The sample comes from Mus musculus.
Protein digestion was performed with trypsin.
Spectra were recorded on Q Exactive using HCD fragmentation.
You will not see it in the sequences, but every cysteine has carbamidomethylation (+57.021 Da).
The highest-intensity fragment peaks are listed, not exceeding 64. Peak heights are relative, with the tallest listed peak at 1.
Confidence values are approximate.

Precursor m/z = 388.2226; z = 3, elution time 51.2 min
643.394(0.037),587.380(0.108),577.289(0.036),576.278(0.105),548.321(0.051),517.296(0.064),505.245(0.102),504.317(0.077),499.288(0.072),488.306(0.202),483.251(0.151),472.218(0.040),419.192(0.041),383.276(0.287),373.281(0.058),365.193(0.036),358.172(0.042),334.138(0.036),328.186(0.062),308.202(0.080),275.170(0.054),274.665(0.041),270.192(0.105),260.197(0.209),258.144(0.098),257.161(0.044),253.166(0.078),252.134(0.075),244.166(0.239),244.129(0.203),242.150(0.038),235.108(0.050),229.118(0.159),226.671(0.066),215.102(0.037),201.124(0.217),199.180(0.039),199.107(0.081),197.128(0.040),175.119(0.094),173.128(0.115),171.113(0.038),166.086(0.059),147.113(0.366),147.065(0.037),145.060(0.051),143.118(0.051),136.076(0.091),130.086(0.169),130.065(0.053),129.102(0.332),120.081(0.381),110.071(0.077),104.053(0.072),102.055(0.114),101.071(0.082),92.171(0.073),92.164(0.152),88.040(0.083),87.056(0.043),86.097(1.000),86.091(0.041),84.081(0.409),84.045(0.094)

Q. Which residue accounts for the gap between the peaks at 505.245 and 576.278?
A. With a residue mass of 71.037, alanine (A) matches the gap of 71.033.

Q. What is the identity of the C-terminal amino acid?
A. K (lysine).

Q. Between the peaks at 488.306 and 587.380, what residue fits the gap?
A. Here the gap is 99.074, a match for valine (V) with its residue mass of 99.068.

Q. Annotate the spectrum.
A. [(147.113, "y1 +K"), (260.197, "y2 +I"), (373.281, "y3 +I"), (488.306, "y4 +D"), (587.380, "y5 +V"), (358.172, "b3 +NKD"), (505.245, "b4 +F"), (576.278, "b5 +A"), (129.102, "y1-18"), (130.086, "y1-17"), (87.056, "a1"), (328.186, "int(VDI)"), (334.138, "int(DFA)"), (84.081, "imm(K-17)"), (86.097, "imm(L/I)"), (88.040, "imm(D)"), (120.081, "imm(F)")]

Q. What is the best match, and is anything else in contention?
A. NKDFAVDIIK (prob. 99%)

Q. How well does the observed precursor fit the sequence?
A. The mass error is +5.7 ppm, as the calculated m/z is 388.2204.